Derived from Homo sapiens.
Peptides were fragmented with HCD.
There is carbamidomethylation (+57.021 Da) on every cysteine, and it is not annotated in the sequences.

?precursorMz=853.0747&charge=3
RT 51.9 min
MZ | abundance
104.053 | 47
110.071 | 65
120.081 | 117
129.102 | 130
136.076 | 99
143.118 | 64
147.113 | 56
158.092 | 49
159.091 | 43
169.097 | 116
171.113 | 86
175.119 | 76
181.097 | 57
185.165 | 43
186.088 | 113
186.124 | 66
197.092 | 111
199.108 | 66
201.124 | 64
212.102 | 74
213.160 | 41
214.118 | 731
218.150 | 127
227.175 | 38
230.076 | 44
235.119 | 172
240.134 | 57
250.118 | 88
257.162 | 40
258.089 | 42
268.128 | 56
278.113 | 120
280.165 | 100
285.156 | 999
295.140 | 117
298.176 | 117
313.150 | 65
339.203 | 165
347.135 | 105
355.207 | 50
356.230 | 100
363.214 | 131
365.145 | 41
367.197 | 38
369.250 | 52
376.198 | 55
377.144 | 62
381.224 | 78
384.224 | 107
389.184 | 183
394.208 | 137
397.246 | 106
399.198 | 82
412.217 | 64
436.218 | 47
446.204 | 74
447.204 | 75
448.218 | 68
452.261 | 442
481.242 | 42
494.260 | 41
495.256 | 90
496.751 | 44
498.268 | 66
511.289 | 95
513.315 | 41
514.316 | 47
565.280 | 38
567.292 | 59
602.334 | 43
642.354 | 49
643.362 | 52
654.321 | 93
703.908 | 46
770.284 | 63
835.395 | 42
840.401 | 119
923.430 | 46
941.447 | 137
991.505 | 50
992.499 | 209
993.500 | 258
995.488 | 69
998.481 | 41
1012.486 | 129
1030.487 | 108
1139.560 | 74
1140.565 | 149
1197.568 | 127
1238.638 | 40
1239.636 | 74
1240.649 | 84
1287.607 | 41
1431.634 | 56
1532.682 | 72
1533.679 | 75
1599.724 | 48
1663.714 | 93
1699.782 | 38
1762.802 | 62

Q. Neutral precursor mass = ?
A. M = (m/z − 1.00728) × 3 = 2556.202 Da.

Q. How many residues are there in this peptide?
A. Residue count: 24.

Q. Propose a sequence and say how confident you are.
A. VNAVNPTVVMTSM[Oxidation]GQATWSDPHKA 99%

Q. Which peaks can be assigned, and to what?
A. 104.053 immonium M, 110.071 immonium H, 143.118 AV-28 internal, 158.092 NA-28 internal, 159.091 immonium W, 171.113 AV internal, 181.097 PT-18 internal, 186.088 NA internal, 186.124 a2, 197.092 b2-17, 199.108 PT internal, 201.124 y2-17, 212.102 NP internal, 214.118 b2, 218.150 y2, 235.119 PH internal, 257.162 a3, 268.128 b3-17, 280.165 PTV-18 internal, 285.156 b3, 295.140 NPT-18 internal, 298.176 PTV internal, 313.150 NPT internal, 355.207 y3, 356.230 a4, 363.214 PHK internal, 367.197 b4-17, 384.224 b4, 397.246 PTVV internal, 399.198 NAVN internal, 412.217 VNPT internal, 446.204 ATWS internal, 452.261 y4, 481.242 b5-17, 498.268 b5, 567.292 y5, 654.321 y6, 840.401 y7, 923.430 y8-18, 941.447 y8, 998.481 y19-64^2, 1012.486 y9, 1030.487 y19^2, 1197.568 y11, 1431.634 y13, 1532.682 y14, 1533.679 y14 M+1, 1599.724 y15-64, 1663.714 y15, 1762.802 y16